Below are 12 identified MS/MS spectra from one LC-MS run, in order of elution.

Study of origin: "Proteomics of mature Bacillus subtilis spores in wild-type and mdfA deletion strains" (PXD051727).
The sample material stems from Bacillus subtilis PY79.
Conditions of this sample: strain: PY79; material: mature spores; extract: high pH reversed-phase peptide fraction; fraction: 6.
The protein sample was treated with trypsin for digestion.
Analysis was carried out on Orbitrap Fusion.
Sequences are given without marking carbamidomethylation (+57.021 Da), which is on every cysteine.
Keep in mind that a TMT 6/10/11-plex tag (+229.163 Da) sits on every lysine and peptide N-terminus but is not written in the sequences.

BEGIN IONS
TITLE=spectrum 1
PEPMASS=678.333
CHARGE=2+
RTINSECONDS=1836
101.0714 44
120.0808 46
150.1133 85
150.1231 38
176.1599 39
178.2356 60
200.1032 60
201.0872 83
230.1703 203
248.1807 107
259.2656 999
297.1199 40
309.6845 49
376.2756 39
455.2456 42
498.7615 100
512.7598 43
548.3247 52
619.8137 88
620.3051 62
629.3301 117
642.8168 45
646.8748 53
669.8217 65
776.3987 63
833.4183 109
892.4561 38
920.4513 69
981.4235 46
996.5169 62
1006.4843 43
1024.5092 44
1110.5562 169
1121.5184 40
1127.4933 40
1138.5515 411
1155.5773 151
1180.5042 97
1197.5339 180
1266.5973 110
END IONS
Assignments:
m/z 1024.5092: b7+
m/z 512.7598: b7++
m/z 1138.5515: b8+
m/z 1266.5973: b9+
m/z 200.1032: y2-H2O+
m/z 201.0872: y2-NH3+
m/z 629.3301: b3-NH3+
m/z 776.3987: b4-NH3+
m/z 833.4183: b5-NH3+
m/z 920.4513: b6-NH3+
m/z 1006.4843: b7-H2O+
m/z 1121.5184: b8-NH3+
m/z 996.5169: a7+
m/z 1110.5562: a8+
m/z 669.8217: precursor-NH3++
m/z 101.0714: imm(Q)
m/z 120.0808: imm(F)
m/z 230.1703: cleaved tag
Putative peptide: MREFGSSNQA 90%
Modifications: only the fixed ones; Intensity explained: 42%; Cleavages seen: 3 of 9

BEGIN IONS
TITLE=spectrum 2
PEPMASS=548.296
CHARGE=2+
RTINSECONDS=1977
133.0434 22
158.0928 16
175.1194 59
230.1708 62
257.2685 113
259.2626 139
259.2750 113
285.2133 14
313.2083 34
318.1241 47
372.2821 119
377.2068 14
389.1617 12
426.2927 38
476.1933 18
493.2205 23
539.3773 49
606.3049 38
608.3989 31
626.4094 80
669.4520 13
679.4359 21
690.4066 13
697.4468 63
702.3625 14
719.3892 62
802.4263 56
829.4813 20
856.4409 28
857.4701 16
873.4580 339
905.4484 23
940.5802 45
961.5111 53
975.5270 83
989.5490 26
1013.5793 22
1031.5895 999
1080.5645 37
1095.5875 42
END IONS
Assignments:
m/z 175.1194: y1+
m/z 493.2205: y4+
m/z 606.3049: y5+
m/z 719.3892: y6+
m/z 377.2068: b1+
m/z 690.4066: b4+
m/z 158.0928: y1-NH3+
m/z 318.1241: y2-NH3+
m/z 389.1617: y3-NH3+
m/z 476.1933: y4-NH3+
m/z 702.3625: y6-NH3+
m/z 426.2927: b2-CH4SO+
m/z 539.3773: b3-CH4SO+
m/z 626.4094: b4-CH4SO+
m/z 697.4468: b5-CH4SO+
m/z 1095.5875: precursor+
m/z 133.0434: imm(C(cam))
m/z 230.1708: cleaved tag
Putative peptide: M(+15.99)ILSACR 90%
Modifications: oxidation on M1; Intensity explained: 22%; Cleavages seen: 5 of 6

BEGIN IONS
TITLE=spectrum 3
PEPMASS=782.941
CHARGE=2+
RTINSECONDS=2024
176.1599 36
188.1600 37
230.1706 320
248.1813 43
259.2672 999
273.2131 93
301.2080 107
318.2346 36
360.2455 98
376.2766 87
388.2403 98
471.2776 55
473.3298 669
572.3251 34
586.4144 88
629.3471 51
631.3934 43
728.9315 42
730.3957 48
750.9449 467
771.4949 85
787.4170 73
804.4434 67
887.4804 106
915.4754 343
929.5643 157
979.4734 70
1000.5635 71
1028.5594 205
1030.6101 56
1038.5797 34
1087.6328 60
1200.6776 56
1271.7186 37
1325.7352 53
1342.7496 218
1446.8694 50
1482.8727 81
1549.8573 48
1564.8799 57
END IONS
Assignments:
m/z 376.2766: y1+
m/z 473.3298: y2+
m/z 586.4144: y3+
m/z 771.4949: y5+
m/z 929.5643: y7+
m/z 1030.6101: y8+
m/z 301.2080: b1+
m/z 388.2403: b2+
m/z 979.4734: b8+
m/z 1200.6776: y10-CH4SO+
m/z 471.2776: b3-CH4SO+
m/z 572.3251: b4-CH4SO+
m/z 629.3471: b5-CH4SO+
m/z 730.3957: b6-CH4SO+
m/z 787.4170: b7-CH4SO+
m/z 915.4754: b8-CH4SO+
m/z 1028.5594: b9-CH4SO+
m/z 273.2131: a1+
m/z 360.2455: a2+
m/z 750.9449: precursor-CH4SO++
m/z 1564.8799: precursor+
m/z 230.1706: cleaved tag
Putative peptide: ASM(+15.99)TGTGQLPK 99%
Modifications: oxidation on M3; Intensity explained: 62%; Cleavages seen: 8 of 10

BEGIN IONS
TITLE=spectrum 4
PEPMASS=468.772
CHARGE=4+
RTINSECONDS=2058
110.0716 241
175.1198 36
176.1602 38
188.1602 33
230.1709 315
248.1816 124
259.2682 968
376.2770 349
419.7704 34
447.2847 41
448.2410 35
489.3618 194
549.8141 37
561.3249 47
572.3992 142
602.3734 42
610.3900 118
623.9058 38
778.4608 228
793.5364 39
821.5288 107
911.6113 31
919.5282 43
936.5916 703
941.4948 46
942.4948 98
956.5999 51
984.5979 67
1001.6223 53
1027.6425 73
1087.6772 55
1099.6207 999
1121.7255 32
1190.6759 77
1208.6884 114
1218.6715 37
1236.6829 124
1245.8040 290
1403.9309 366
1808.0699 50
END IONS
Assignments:
m/z 376.2770: y1+
m/z 489.3618: y2+
m/z 821.5288: b3+
m/z 984.5979: b4+
m/z 1099.6207: b5+
m/z 1236.6829: b6+
m/z 572.3992: y3-CH4SO+
m/z 1218.6715: b6-H2O+
m/z 793.5364: a3+
m/z 956.5999: a4+
m/z 1208.6884: a6+
m/z 110.0716: imm(H)
m/z 230.1709: cleaved tag
Putative peptide: KYAYDHM(+15.99)IK 99%
Modifications: oxidation on M7; Intensity explained: 43%; Cleavages seen: 6 of 8

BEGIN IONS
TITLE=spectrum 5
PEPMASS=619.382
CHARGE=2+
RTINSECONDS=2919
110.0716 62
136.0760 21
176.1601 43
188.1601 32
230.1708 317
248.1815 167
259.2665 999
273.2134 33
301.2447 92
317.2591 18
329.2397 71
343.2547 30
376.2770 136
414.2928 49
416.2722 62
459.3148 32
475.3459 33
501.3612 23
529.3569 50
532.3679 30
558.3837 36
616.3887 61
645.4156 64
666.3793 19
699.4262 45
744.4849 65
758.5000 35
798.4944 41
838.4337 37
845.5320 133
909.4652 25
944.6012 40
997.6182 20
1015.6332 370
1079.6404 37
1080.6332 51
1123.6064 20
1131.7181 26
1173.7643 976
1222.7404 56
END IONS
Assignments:
m/z 376.2770: y1+
m/z 475.3459: y2+
m/z 329.2397: b1+
m/z 416.2722: b2+
m/z 529.3569: b3+
m/z 616.3887: b4+
m/z 558.3837: y3-CH4SO+
m/z 645.4156: y4-CH4SO+
m/z 758.5000: y5-CH4SO+
m/z 845.5320: y6-CH4SO+
m/z 699.4262: b5-CH4SO+
m/z 798.4944: b6-CH4SO+
m/z 301.2447: a1+
m/z 501.3612: a3+
m/z 230.1708: cleaved tag
Putative peptide: VSLSM(+15.99)VK 90%
Modifications: oxidation on M5; Intensity explained: 27%; Cleavages seen: 6 of 6

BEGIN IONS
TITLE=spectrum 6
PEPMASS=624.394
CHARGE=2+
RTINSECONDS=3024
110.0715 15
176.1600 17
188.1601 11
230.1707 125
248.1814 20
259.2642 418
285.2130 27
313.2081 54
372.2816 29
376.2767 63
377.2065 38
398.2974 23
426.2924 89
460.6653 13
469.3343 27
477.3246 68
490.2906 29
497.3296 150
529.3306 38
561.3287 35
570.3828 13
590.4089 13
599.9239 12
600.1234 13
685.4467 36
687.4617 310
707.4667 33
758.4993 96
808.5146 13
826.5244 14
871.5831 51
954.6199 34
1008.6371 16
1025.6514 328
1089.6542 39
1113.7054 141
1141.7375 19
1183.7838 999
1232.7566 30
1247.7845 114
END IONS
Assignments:
m/z 376.2767: y1+
m/z 477.3246: y2+
m/z 590.4089: y3+
m/z 687.4617: y4+
m/z 758.4993: y5+
m/z 871.5831: y6+
m/z 377.2065: b1+
m/z 490.2906: b2+
m/z 561.3287: b3+
m/z 426.2924: b2-CH4SO+
m/z 497.3296: b3-CH4SO+
m/z 707.4667: b5-CH4SO+
m/z 808.5146: b6-CH4SO+
m/z 1247.7845: precursor+
m/z 230.1707: cleaved tag
Putative peptide: M(+15.99)LAPLTK 99%
Modifications: oxidation on M1; Intensity explained: 34%; Cleavages seen: 6 of 6

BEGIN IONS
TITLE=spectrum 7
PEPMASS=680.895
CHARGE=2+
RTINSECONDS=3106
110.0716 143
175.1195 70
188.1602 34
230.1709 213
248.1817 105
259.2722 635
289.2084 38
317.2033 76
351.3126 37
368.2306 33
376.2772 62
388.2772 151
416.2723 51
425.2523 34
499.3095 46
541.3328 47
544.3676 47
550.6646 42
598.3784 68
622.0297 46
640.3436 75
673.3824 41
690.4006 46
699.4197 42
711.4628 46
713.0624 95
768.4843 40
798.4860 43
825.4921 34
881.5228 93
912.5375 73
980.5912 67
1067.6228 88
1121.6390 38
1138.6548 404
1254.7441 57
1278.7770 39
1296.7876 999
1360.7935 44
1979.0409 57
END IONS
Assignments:
m/z 175.1195: y1+
m/z 699.4197: y7+
m/z 798.4860: y8+
m/z 317.2033: b1+
m/z 416.2723: b2+
m/z 368.2306: y3-NH3+
m/z 425.2523: y4-NH3+
m/z 881.5228: y9-CH4SO+
m/z 980.5912: y10-CH4SO+
m/z 499.3095: b3-CH4SO+
m/z 598.3784: b4-CH4SO+
m/z 711.4628: b5-CH4SO+
m/z 768.4843: b6-CH4SO+
m/z 912.5375: b8-CH4SO+
m/z 289.2084: a1+
m/z 388.2772: a2+
m/z 1360.7935: precursor+
m/z 230.1709: cleaved tag
Putative peptide: SVM(+15.99)VLGSGPIR 90%
Modifications: oxidation on M3; Intensity explained: 28%; Cleavages seen: 5 of 10

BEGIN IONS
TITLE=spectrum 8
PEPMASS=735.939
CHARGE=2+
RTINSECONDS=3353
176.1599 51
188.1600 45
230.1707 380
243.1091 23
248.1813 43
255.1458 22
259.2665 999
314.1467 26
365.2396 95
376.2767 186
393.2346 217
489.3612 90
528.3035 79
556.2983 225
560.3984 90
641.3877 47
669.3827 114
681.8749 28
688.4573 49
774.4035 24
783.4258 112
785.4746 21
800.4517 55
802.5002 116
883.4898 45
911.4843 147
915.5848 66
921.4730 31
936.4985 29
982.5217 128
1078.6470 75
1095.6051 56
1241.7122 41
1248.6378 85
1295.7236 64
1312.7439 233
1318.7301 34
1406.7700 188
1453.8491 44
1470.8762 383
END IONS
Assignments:
m/z 376.2767: y1+
m/z 489.3612: y2+
m/z 560.3984: y3+
m/z 688.4573: y4+
m/z 802.5002: y5+
m/z 915.5848: y6+
m/z 1078.6470: y7+
m/z 393.2346: b1+
m/z 556.2983: b2+
m/z 669.3827: b3+
m/z 783.4258: b4+
m/z 911.4843: b5+
m/z 982.5217: b6+
m/z 1095.6051: b7+
m/z 785.4746: y5-NH3+
m/z 365.2396: a1+
m/z 528.3035: a2+
m/z 641.3877: a3+
m/z 883.4898: a5+
m/z 1470.8762: precursor+
m/z 314.1467: internal NQA
m/z 230.1707: cleaved tag
Putative peptide: YYINQAIK 99%
Modifications: only the fixed ones; Intensity explained: 57%; Cleavages seen: 7 of 7

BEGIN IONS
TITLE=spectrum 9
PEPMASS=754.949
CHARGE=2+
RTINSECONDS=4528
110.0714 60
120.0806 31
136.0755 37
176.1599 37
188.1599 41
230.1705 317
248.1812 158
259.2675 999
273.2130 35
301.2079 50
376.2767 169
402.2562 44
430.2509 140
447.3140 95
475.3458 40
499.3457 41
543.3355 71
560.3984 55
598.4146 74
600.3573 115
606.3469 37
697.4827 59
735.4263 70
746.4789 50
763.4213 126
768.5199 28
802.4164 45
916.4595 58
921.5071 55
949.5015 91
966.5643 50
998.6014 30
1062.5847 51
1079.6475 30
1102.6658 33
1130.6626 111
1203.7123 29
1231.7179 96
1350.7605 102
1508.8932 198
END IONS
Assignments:
m/z 376.2767: y1+
m/z 447.3140: y2+
m/z 560.3984: y3+
m/z 746.4789: y4+
m/z 966.5643: y6+
m/z 1079.6475: y7+
m/z 301.2079: b1+
m/z 430.2509: b2+
m/z 543.3355: b3+
m/z 600.3573: b4+
m/z 763.4213: b5+
m/z 949.5015: b6+
m/z 1062.5847: b7+
m/z 273.2130: a1+
m/z 402.2562: a2+
m/z 735.4263: a5+
m/z 921.5071: a6+
m/z 1508.8932: precursor+
m/z 136.0755: imm(Y)
m/z 230.1705: cleaved tag
Putative peptide: AEIGYWIAK 99%
Modifications: only the fixed ones; Intensity explained: 47%; Cleavages seen: 8 of 8

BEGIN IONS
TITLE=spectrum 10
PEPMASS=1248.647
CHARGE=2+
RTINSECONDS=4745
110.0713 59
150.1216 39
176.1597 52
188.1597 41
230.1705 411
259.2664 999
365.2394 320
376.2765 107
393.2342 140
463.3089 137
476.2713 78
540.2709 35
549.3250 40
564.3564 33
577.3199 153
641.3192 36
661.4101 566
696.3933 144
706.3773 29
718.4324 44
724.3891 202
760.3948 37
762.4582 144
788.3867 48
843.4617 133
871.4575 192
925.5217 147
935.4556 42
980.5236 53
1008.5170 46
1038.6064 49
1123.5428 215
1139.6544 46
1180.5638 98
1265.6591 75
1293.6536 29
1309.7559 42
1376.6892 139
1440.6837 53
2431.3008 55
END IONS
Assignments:
m/z 376.2765: y1+
m/z 463.3089: y2+
m/z 564.3564: y3+
m/z 661.4101: y4+
m/z 762.4582: y5+
m/z 925.5217: y6+
m/z 1038.6064: y7+
m/z 1139.6544: y8+
m/z 1309.7559: y10+
m/z 393.2342: b1+
m/z 540.2709: b2+
m/z 641.3192: b3+
m/z 788.3867: b4+
m/z 935.4556: b5+
m/z 476.2713: b2-CH4SO+
m/z 577.3199: b3-CH4SO+
m/z 724.3891: b4-CH4SO+
m/z 871.4575: b5-CH4SO+
m/z 1008.5170: b6-CH4SO+
m/z 1123.5428: b7-CH4SO+
m/z 1180.5638: b8-CH4SO+
m/z 1293.6536: b9-CH4SO+
m/z 1440.6837: b10-H2O+
m/z 365.2394: a1+
m/z 760.3948: a4+
m/z 110.0713: imm(H)
m/z 230.1705: cleaved tag
Putative peptide: YM(+15.99)TFFHDGLTIYTPTSK 99%
Modifications: oxidation on M2; Intensity explained: 65%; Cleavages seen: 14 of 16

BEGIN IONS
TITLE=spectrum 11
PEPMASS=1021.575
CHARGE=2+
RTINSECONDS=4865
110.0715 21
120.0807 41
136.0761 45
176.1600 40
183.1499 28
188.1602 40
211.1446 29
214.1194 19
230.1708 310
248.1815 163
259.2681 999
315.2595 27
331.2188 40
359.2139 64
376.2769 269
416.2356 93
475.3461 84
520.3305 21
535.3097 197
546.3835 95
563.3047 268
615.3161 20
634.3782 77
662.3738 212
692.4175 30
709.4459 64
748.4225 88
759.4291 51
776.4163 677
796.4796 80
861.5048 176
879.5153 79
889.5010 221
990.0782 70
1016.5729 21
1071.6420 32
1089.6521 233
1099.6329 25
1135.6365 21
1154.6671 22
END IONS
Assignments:
m/z 376.2769: y1+
m/z 475.3461: y2+
m/z 546.3835: y3+
m/z 709.4459: y4+
m/z 796.4796: y5+
m/z 359.2139: b1+
m/z 416.2356: b2+
m/z 563.3047: b3+
m/z 662.3738: b4+
m/z 776.4163: b5+
m/z 889.5010: b6+
m/z 1099.6329: b8+
m/z 692.4175: y4-NH3+
m/z 879.5153: y6-CH4SO+
m/z 1089.6521: y8-CH4SO+
m/z 1135.6365: y8-H2O+
m/z 331.2188: a1+
m/z 535.3097: a3+
m/z 634.3782: a4+
m/z 748.4225: a5+
m/z 861.5048: a6+
m/z 1071.6420: a8+
m/z 183.1499: internal IP-CO
m/z 211.1446: internal IP
m/z 214.1194: internal VN
m/z 120.0807: imm(F)
m/z 136.0761: imm(Y)
m/z 230.1708: cleaved tag
Putative peptide: EGFVNIPIM(+15.99)SYAVK 99%
Modifications: oxidation on M9; Intensity explained: 71%; Cleavages seen: 12 of 13

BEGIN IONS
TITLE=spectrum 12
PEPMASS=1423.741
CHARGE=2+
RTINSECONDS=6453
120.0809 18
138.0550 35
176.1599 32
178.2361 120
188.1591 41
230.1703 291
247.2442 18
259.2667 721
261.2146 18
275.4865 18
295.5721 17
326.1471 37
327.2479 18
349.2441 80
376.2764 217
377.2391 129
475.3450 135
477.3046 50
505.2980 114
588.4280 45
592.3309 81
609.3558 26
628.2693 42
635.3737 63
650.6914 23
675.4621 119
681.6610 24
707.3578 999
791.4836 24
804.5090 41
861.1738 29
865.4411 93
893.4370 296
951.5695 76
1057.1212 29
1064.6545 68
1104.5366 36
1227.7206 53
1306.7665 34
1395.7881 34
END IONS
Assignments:
m/z 376.2764: y1+
m/z 475.3450: y2+
m/z 588.4280: y3+
m/z 675.4621: y4+
m/z 804.5090: y5+
m/z 951.5695: y6+
m/z 1064.6545: y7+
m/z 1227.7206: y8+
m/z 377.2391: b1+
m/z 505.2980: b2+
m/z 592.3309: b3+
m/z 707.3578: b4+
m/z 893.4370: b5+
m/z 1104.5366: b7+
m/z 349.2441: a1+
m/z 477.3046: a2+
m/z 865.4411: a5+
m/z 326.1471: internal PNN
m/z 628.2693: internal PNNSSQ
m/z 120.0809: imm(F)
m/z 230.1703: cleaved tag
Putative peptide: FQSDWPNNSSQVYLFESLVK 99%
Modifications: only the fixed ones; Intensity explained: 70%; Cleavages seen: 14 of 19